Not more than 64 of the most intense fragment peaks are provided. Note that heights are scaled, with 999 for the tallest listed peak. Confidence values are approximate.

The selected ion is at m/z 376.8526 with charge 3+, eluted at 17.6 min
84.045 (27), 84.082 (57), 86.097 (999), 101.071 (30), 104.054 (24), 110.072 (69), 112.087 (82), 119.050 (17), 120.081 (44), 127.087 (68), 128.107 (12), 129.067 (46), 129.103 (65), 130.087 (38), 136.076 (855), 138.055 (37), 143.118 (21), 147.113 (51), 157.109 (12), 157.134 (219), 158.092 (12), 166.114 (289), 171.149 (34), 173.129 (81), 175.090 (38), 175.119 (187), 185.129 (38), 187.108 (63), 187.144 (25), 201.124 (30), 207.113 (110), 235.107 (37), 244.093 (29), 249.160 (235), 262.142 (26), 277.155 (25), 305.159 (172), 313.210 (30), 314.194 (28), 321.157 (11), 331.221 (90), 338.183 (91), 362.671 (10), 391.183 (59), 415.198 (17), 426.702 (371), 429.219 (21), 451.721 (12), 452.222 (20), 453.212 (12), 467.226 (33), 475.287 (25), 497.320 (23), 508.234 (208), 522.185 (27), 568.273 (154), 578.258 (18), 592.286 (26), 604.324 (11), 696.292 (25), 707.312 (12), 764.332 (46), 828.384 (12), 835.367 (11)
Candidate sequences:
* LYAGDYDRR, 0.99
Modified residues: none
Chemical formula: C49H73N15O16
Calculated mass: 1127.5360 Da
Matched intensity: 72%
Protein match: Precorrin-4 C11-methyltransferase (Pden_2540, A1B533)
Location: 237-245
Species: Paracoccus denitrificans
Residues whose order the peaks leave open: Y6-D7
Ions assigned: imm. L/I (86.097), internal-AG-CO (101.071), imm. R-NH3 (112.087), internal-AG (129.067), imm. Y (136.076), y1-H2O (157.109), y1-NH3 (158.092), y2++ (166.114), y1 (175.119), internal-YA-CO (207.113), internal-YA (235.107), internal-AGD (244.093), a2 (249.160), b2 (277.155), y4++ (305.159), y2-H2O (313.210), y2-NH3 (314.194), y2 (331.221), y5++ (362.671), y6++ (391.183), y7++ (426.702), y3-NH3 (429.219), y8++ (508.234), y4-NH3 (592.286), y5-NH3 (707.312), y6-NH3 (764.332), y7-NH3 (835.367)

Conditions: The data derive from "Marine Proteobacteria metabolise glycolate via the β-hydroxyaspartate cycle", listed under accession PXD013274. Taxon: Paracoccus denitrificans PD1222. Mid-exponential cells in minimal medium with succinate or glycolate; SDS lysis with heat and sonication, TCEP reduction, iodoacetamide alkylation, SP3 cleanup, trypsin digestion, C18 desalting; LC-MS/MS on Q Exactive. The sample: strain: PD1222; material: cells; time: mid-exponential phase; extract: SDS lysate, tryptic peptides (SP3). Proteins were subjected to digestion with trypsin. Recorded on Q Exactive.